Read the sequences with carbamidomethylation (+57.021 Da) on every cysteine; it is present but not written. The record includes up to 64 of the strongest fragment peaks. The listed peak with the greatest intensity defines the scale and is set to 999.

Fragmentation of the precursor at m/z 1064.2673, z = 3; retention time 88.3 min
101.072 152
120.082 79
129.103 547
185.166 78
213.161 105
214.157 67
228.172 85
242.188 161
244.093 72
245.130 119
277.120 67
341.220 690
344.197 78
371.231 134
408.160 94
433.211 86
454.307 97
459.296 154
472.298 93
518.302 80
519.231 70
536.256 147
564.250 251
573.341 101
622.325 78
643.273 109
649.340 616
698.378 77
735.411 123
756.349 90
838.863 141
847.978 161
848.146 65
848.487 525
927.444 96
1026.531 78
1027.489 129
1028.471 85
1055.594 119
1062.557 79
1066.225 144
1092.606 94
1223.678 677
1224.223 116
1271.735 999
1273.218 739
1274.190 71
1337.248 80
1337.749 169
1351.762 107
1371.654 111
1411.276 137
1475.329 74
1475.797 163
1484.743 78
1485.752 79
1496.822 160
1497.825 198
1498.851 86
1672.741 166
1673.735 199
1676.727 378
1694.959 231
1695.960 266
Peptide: LKEFMPPGLQELIPFVKPAPIEQEPSKK
Posterior probability: 0.90
Other possibilities: none
Chemical formula: C150H240N34O40S; Error: +9.0 ppm; Intensity explained: 49%; Bonds covered: 9 of 27; From protein: Serine--tRNA ligase, cytoplasmic (SARS1, P49591); Taxon: Homo sapiens; Neutral mass: 3189.780 Da; Residues whose order the peaks leave open: L1-K2, P6-I13, P14-V16, P18-A19, P20-E24, P25-K28
Annotated peaks: 101.072: imm(Q), 120.082: imm(F), 129.103: y1-H2O, 242.188: b2, 344.197: int(PFV), 371.231: b3, 408.160: int(EFM), 459.296: y4, 472.298: int(PFVK), 518.302: b4, 536.256: int(KEFM), 622.325: int(PPGLQE), 649.340: b5, 698.378: y6-H2O, 847.978: y15++, 1055.594: y9, 1223.678: y11, 1271.735: y23++, 1337.248: y24++, 1337.749: y24++ iso1, 1351.762: y12, 1475.329: y26++, 1496.822: b13, 1497.825: b13 iso1, 1694.959: y15, 1695.960: y15 iso1

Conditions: The sample was taken from Homo sapiens. Sample conditions: extract: whole proteome; method: triplex SILAC (light/medium/heavy), basic reversed-phase fractionation, Q Exactive; silac mix: light DMSO, medium lenalidomide 1 uM, heavy lenalidomide 10 uM; fraction: 14. Proteins were proteolysed with trypsin. Fragmentation method: HCD.